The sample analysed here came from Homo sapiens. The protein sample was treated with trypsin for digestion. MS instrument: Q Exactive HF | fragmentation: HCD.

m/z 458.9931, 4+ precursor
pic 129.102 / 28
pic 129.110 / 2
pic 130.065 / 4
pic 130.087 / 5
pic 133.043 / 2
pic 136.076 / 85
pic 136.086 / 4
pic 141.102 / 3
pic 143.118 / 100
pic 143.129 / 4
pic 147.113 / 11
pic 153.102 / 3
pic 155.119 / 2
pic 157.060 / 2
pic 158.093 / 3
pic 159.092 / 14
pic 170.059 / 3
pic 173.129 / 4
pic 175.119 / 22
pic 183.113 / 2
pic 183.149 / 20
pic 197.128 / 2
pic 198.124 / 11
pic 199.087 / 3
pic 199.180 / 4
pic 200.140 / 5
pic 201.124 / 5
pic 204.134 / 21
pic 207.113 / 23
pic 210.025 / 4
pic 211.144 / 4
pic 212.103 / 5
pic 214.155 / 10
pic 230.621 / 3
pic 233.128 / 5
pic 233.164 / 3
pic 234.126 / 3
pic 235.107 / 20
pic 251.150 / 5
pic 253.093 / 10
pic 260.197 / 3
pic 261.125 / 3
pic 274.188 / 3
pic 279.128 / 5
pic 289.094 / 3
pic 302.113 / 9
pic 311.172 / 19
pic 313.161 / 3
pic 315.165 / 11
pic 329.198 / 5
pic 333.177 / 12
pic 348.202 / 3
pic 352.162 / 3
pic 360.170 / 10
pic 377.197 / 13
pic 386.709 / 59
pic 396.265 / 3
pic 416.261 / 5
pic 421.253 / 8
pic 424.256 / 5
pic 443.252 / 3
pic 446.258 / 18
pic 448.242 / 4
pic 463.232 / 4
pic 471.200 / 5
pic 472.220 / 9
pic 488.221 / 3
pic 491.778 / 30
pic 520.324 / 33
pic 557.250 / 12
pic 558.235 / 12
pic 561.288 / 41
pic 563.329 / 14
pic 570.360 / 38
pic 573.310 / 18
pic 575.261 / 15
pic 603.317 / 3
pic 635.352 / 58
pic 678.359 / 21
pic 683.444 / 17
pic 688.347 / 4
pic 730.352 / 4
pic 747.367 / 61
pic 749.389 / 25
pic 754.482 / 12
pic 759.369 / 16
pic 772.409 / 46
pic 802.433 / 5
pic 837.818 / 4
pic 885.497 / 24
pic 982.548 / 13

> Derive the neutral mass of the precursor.
First m/z − 1.00728, then × 4: 1831.943 Da.

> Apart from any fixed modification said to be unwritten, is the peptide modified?
Yes (carbamidomethylation on C3).

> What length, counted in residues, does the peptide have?
Length: 15 residues.

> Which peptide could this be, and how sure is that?
KAC(+57.02)QSIYPLHDVFVR
How sure: confident, 99%
Lower-ranked matches: none found

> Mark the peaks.
133.043 is imm C(cam), 136.076 is imm Y, 158.093 is y1-NH3, 175.119 is y1, 183.113 is b2-NH3, 200.140 is b2, 274.188 is y2, 279.128 is b5-H2O^2, 348.202 is internal-PLH, 352.162 is internal-HDV, 360.170 is b3, 386.709 is y6^2, 421.253 is y3, 443.252 is y7^2, 463.232 is internal-PLHD, 471.200 is b4-NH3, 491.778 is y8^2, 520.324 is y4, 557.250 is b5-H2O, 558.235 is b5-NH3, 573.310 is y9^2, 575.261 is b5, 635.352 is y5, 688.347 is b6, 772.409 is y6, 885.497 is y7, 982.548 is y8

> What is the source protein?
Small ribosomal subunit protein eS1 (RPS3A, P61247), residues 199 to 213.

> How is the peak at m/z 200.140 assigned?
The ion b2 accounts for m/z 200.140: the first 2 residues (KA), charge 1+.